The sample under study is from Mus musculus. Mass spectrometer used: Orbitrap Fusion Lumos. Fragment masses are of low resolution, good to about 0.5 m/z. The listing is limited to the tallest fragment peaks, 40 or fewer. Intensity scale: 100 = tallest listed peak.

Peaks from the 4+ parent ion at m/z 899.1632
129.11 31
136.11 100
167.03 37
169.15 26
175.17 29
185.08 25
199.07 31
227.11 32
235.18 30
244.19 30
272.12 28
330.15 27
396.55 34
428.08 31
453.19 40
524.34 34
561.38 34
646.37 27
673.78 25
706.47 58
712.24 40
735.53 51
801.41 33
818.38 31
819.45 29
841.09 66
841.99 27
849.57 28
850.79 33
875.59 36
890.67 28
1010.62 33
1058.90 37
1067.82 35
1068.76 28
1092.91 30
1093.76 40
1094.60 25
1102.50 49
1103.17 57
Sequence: unknown
Precursor neutral mass: 3592.624 Da